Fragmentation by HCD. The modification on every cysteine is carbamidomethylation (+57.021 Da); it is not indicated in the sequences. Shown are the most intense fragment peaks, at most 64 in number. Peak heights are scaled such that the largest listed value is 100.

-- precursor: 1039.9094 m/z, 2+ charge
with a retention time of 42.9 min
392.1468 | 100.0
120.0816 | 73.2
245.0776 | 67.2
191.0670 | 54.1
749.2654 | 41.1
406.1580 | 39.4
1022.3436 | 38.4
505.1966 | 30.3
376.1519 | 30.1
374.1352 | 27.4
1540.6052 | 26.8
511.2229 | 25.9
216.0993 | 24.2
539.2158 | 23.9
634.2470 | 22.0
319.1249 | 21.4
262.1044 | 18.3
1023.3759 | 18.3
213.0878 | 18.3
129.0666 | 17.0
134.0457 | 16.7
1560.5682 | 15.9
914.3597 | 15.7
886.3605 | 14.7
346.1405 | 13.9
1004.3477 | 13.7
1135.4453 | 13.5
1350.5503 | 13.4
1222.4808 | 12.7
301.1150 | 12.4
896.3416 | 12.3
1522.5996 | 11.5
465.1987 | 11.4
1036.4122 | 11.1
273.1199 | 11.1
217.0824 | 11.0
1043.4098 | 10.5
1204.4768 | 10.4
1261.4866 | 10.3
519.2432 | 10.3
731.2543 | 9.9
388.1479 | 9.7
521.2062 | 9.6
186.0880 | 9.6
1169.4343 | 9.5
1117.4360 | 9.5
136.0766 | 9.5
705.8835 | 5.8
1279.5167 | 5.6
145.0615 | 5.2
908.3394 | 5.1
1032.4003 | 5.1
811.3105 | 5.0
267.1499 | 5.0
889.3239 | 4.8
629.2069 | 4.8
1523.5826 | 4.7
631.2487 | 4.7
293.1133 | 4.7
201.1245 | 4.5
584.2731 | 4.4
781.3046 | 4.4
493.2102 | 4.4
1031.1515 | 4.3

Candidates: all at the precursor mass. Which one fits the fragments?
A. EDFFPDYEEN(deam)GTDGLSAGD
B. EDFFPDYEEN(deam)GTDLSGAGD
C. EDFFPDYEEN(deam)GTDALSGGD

B
The b and y ions that match come to 12 for A, 14 for B and 11 for C.

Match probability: 0.99
Fragment matches: y1 134.0457 | y2 191.0670 | y3 262.1044 | y4 319.1249 | y5 406.1580 | y6 519.2432 | y11 1036.4122 | y15 1540.6052 | b2 245.0776 | b3 392.1468 | b4 539.2158 | b7 914.3597 | b8 1043.4098 | b13 1560.5682 | y4-H2O 301.1150 | y5-H2O 388.1479 | y15-H2O 1522.5996 | y15-NH3 1523.5826 | b3-H2O 374.1352 | b4-H2O 521.2062 | b7-H2O 896.3416 | a2 217.0824 | a4 511.2229 | a7 886.3605 | internal GA 129.0666 | internal SG 145.0615 | internal GAG 186.0880 | internal LS 201.1245 | internal PD 213.0878 | internal SGA 216.0993 | internal SGAG 273.1199 | internal YE 293.1133 | internal PDY 376.1519 | internal PDYE 505.1966 | internal PDYEEN(deam) 749.2654 | immonium F 120.0816 | immonium Y 136.0766